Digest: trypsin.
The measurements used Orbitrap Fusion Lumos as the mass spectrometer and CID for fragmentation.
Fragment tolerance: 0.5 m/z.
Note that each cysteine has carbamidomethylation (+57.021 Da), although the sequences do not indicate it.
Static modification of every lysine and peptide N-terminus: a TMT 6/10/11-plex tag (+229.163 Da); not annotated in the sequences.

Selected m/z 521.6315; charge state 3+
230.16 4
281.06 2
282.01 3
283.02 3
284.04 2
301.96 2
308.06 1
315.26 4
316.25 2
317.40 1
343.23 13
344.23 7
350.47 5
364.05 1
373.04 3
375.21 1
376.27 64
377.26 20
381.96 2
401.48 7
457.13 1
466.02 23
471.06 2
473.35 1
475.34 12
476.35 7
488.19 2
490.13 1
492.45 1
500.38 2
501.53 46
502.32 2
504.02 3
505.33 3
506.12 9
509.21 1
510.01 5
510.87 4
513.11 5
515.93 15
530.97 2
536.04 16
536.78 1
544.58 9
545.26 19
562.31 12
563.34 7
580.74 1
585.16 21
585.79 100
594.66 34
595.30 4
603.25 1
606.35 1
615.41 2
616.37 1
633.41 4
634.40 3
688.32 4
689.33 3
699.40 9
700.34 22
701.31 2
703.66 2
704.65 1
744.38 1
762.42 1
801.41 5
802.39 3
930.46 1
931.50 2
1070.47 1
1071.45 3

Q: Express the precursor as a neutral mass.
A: Taking the proton mass 1.00728 off the m/z and then multiplying by 3 gives 1561.873 Da.

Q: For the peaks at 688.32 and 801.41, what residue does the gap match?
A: The separation is 113.09, consistent with leucine or isoleucine (L/I) at residue mass 113.08.

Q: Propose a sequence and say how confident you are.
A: ENSGAIEASVK (confidence 0.99)

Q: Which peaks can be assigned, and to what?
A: 376.27 = y1, 475.34 = y2, 562.31 = y3, 633.41 = y4, 381.96 = y5^2, 688.32 = b5, 801.41 = b6, 401.48 = b6^2, 466.02 = b7^2, 501.53 = b8^2, 594.66 = b10^2, 536.04 = b9-H2O^2, 585.79 = b10-H2O^2, 545.26 = y3-NH3 or b9^2, 515.93 = precursor-H2O^3, 377.26 = y1 iso1

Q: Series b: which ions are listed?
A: b5, b6, b7, b8 and b10.

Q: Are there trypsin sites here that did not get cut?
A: No missed cleavages.